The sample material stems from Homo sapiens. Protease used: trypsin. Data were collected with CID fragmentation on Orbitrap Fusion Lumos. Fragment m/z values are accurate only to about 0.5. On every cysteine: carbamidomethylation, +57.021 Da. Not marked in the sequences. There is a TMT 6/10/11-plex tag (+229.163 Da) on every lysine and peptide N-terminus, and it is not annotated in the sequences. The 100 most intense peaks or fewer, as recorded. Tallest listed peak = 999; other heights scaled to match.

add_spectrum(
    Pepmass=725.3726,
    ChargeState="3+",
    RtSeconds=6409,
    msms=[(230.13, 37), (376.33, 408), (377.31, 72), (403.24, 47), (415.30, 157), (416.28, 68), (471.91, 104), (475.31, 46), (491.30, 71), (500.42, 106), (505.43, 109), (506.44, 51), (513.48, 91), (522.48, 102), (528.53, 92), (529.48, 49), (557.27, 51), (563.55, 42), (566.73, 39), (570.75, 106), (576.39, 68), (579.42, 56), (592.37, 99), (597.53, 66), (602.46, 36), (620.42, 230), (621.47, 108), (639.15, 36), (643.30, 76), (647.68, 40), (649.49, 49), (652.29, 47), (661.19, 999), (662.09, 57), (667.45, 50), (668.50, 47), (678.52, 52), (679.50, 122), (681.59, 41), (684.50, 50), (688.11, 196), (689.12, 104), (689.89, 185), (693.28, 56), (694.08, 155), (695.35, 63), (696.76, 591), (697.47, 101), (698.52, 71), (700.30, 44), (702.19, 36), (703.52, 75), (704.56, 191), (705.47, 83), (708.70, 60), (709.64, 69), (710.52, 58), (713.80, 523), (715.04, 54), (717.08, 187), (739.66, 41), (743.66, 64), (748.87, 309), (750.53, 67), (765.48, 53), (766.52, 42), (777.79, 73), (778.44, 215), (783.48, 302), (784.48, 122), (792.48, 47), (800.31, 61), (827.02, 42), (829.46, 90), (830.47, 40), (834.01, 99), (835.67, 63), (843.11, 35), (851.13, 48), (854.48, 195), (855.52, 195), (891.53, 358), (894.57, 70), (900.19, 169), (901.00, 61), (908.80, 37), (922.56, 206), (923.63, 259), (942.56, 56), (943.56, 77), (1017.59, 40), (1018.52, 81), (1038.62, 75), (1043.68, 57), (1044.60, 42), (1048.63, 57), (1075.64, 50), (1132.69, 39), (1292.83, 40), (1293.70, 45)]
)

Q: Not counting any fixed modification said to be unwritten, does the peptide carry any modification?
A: No.

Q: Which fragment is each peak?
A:
y1 +K 376.33
y2 +E 505.43
y3 +D 620.42
y4 +Y 783.48
y5 +A 854.48
y6 +Y 1017.59
b6 829.46
b6^2 415.30
b7 +L 942.56
b7^2 471.91
b8 +T 1043.68
b8^2 522.48
b9^2 +N 579.42
b10^2 +Y 661.19
b11^2 +A 696.76
b14^2 +YDE 900.19
y4-H2O 765.48
b8-H2O^2 513.48
y1+i 377.31
y3+i 621.47
y4+i 784.48
b6+i 830.47
b8+i 1044.60

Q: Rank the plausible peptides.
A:
1. DGAQEVLTNYAYDEK, 99%

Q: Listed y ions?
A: y1, y2, y3, y4, y5 and y6.

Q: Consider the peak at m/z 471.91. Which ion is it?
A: Ion b7^2 is the peak at m/z 471.91: the first 7 residues (DGAQEVL), charge 2+.

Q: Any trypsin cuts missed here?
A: It has none.